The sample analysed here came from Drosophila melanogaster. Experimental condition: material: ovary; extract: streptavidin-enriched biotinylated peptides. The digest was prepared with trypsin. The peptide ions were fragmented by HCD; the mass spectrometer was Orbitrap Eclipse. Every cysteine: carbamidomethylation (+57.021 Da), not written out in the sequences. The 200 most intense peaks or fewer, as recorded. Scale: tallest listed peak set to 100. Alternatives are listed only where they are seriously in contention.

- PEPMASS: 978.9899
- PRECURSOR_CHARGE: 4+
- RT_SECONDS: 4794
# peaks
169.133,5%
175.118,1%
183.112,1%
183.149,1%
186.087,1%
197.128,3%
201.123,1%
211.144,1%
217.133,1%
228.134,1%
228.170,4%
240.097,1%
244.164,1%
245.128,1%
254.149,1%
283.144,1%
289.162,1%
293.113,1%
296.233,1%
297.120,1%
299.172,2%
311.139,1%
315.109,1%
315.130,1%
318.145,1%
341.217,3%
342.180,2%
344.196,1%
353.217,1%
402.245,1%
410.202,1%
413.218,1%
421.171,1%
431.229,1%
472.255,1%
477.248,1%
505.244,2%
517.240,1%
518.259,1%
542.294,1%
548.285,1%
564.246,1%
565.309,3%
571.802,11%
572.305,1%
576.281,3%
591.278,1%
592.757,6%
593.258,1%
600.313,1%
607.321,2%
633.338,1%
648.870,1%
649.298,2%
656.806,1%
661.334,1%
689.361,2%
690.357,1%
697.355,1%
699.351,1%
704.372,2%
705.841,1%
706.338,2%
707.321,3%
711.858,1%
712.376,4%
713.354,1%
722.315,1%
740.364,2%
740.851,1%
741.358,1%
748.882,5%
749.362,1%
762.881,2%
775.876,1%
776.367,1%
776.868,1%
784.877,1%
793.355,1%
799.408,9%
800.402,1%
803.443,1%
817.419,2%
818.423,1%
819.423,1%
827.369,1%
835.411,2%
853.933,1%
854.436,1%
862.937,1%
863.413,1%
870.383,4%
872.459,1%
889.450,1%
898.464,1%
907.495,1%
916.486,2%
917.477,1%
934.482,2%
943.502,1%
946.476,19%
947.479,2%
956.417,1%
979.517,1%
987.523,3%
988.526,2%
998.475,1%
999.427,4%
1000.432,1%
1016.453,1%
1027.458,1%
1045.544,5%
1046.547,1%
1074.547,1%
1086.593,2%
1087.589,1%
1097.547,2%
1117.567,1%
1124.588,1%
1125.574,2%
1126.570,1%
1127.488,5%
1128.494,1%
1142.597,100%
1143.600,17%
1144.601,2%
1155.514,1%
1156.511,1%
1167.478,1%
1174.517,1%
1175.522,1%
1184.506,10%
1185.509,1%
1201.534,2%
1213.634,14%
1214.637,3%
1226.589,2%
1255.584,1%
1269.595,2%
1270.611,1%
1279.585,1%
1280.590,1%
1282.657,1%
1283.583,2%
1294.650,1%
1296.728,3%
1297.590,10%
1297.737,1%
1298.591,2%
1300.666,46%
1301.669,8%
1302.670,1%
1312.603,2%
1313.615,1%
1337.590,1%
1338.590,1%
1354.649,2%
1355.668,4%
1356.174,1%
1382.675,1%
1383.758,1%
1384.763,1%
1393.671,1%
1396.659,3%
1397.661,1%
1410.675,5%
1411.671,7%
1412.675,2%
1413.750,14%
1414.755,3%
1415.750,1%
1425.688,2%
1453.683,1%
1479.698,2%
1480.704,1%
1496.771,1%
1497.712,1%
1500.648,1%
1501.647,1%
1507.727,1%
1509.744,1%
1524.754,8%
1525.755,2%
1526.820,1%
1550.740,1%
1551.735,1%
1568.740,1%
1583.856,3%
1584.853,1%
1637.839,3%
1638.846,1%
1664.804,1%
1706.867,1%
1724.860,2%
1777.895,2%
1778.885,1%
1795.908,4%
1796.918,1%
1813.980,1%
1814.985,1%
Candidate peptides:
#1 YFPSQGFPSYYYPFLNQPGYLSPLVAVQFNSPPK (prob. 0.90)
Molecular formula: C192H262N40O49
Monoisotopic mass: 3911.9239 Da
Precursor mass error: +1.7 ppm
Matched intensity: 9%
Cleavages seen: 16 of 33
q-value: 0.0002
Protein: Sodium/potassium-transporting ATPase subunit beta-1 (nrv1, Q24046)
Protein's organism: Drosophila melanogaster
Peak identities:
y7-H2O: 799.408
y9: 987.523
y3: 341.217
y12: 1296.728
y8: 916.486
y7: 817.419
y10: 1086.593
y6: 689.361
y9 13C: 988.526
y12 13C: 1297.737
b10: 1174.517
y13: 1383.758
b12: 1500.648
b11: 1337.590
b7: 827.369
y13 13C: 1384.763
y17++: 907.495
y7 13C: 818.423
y17 13C: 1814.985
y17: 1813.980
b12 13C: 1501.647
a2: 283.144
y5: 542.294
y10 13C: 1087.589
b10-H2O: 1156.511
y2: 244.164
y7 13C2: 819.423
y12++: 648.870
b2: 311.139
b10 13C: 1175.522
b11 13C: 1338.590
Probably co-isolated: VKPPFYAMYEQGLISAPVFSFYLNR [z=3] - y1 175.118, b2 228.170, y2 289.162, y3 402.245, y4 565.309, y5 712.376, b7 803.443, b8 934.482, y7 946.476, y8 1045.544, b9 1097.547, y9 1142.597, y10 1213.634, b10 1226.589, y11 1300.666, b11 1354.649, b12 1411.671, y12 1413.750, b13 1524.754, y14 1583.856, b14 1637.839, b15 1724.860, b16 1795.908